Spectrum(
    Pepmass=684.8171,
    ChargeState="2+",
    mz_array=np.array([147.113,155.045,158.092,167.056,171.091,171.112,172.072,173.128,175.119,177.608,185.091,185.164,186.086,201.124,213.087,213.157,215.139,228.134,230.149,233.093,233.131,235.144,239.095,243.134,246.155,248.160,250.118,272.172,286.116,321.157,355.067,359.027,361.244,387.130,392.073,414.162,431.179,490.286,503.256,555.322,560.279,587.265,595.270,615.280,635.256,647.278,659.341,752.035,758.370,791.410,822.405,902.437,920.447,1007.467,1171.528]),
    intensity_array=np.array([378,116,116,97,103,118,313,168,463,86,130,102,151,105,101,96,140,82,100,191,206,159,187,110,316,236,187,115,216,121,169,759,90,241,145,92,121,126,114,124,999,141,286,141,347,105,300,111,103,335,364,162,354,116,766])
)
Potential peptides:
1) GNNYESDVELTK - almost certain, 99%
Modified residues: none | Theoretical neutral mass: 1367.6205 Da | Precursor mass error: -0.6 ppm | Intensity explained: 22% | Backbone bonds with an ion: 8 of 11 | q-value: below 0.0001 | Source protein: Breast cancer type 2 susceptibility protein (BRCA2, P51587) | Protein positions: 800-811 | Protein's organism: Homo sapiens | Order not fixed by the main ion series: G1-N2, S6-V8
Annotated peaks:
m/z 147.113: y1
m/z 155.045: b2-NH3
m/z 172.072: b2
m/z 230.149: y2-H2O
m/z 248.160: y2
m/z 286.116: b3
m/z 361.244: y3
m/z 431.179: internal-ESDV
m/z 490.286: y4
m/z 791.410: y7
m/z 902.437: y8-H2O
m/z 920.447: y8

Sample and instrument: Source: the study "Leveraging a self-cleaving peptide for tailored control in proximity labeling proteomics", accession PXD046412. Sample origin: Homo sapiens. Sample conditions: material: cells; extract: streptavidin pull-down of biotinylated proteins. Peptides were produced with trypsin as the protease. The instrument was Q Exactive HF. Peaks come from MaxQuant's processed lists, in which most multiply charged fragments are given as 1+.